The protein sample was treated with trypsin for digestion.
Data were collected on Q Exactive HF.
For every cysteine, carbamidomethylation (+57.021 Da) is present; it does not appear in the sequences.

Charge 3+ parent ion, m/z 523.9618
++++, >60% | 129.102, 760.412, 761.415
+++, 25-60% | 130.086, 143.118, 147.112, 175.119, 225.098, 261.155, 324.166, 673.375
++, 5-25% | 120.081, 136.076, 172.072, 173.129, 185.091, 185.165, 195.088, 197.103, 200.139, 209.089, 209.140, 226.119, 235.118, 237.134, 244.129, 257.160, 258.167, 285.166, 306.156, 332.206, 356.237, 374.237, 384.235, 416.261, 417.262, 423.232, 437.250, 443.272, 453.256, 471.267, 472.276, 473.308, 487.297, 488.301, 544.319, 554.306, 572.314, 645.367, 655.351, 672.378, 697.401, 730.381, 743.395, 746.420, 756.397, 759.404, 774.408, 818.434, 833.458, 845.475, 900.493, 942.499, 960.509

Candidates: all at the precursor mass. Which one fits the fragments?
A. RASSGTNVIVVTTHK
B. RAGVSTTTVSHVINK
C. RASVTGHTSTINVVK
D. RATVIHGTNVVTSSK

Candidate B.

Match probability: 99%
Peak labels:
y1-18: 129.102
y1-17: 130.086
y1: 147.112
y2-17: 244.129
y2: 261.155
b3: 285.166
int(VSH-18): 306.156
int(VSH): 324.166
a4: 356.237
y3: 374.237
b4: 384.235
int(VSHV): 423.232
int(SHVI): 437.250
a5: 443.272
b5-18: 453.256
b5: 471.267
y4: 473.308
a6: 544.319
b6-18: 554.306
b6: 572.314
b7-18: 655.351
y6: 697.401
b8-18: 756.397
b8: 774.408
b10-18: 942.499
b10: 960.509